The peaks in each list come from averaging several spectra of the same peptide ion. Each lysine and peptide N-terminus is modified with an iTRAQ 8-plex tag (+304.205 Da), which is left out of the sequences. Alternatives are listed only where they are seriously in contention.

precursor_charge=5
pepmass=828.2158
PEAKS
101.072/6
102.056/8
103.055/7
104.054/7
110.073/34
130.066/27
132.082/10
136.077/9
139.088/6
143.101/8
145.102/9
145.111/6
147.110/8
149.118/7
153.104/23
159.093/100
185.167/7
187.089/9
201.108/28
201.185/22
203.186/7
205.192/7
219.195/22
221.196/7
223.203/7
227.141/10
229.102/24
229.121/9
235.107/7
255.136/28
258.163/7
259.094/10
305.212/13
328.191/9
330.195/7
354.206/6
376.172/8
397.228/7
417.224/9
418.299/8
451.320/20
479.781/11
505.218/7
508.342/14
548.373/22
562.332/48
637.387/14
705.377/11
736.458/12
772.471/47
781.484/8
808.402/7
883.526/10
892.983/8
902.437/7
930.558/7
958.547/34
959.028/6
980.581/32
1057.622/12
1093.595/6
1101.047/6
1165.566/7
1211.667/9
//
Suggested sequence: WAPLWVIDFPMFEDDGEGGLTAMHHPFTSPK (0.90)
PTMs: only the fixed ones
Elemental formula: C179[13C]14H278N44[15N]2O51S2
Bond coverage: 13 of 30
Organism: Escherichia coli
Order not fixed by the main ion series: W1-A2, P3-L4, I7-F9, P10-F12, D14-E17, G18-H25, T28-S29
Matched peaks: 159.093 (immonium W), 562.332 (b2), 772.471 (b4), 110.073 (immonium H), 958.547 (b5), 980.581 (y6), 201.108 (PM-CO internal), 229.102 (PM internal), 548.373 (y2), 451.320 (y1), 305.212 (whole tag), 1057.622 (b6), 736.458 (y4), 883.526 (y5), 417.224 (LTAM internal), 328.191 (VID internal), 229.121 (ID internal), 102.056 (immonium E), 892.983 (y14++), 376.172 (FPM internal), 104.054 (immonium M), 902.437 (y22+++), 397.228 (PLW internal), 505.218 (PMFE internal), 1165.566 (y19++), 930.558 (a5), 1101.047 (y18++)

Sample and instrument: Sample species: Escherichia coli. Which fragmentation method? HCD.